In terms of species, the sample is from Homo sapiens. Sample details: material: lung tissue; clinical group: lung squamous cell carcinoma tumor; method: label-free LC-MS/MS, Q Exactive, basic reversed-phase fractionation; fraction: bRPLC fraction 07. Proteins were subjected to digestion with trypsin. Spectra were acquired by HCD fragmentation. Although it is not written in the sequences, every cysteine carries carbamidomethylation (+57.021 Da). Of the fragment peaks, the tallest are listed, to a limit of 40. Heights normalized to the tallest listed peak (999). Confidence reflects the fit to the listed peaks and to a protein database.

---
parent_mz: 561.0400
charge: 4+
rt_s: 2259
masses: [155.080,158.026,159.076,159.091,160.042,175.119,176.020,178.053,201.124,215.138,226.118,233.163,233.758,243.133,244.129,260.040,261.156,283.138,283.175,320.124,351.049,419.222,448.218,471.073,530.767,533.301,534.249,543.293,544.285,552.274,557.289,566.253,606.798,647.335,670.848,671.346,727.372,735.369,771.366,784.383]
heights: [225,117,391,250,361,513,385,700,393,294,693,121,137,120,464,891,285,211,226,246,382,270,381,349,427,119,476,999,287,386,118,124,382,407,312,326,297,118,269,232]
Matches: {"(+43.01)-KKLEMDLKDLEAHIDSANK": 0.90}
Formula: C95H161N27O33S
Monoisotopic mass: 2240.1471 Da
Protein match: Myosin-9 (MYH9, P35579)
Neutral mass: 2240.131 Da
Stretches of unproven order: K1-D6, D9-A12, S16-A17, N18-K19
Peak labels: 244.129 = y2-NH3, 261.156 = y2, 283.175 = b2-NH3, 419.222 = y4, 534.249 = y5, 606.798 = y11(2+), 647.335 = y6, 670.848 = y12(2+), 671.346 = y12(2+)+i, 727.372 = y13(2+), 771.366 = b6-NH3, 784.383 = y7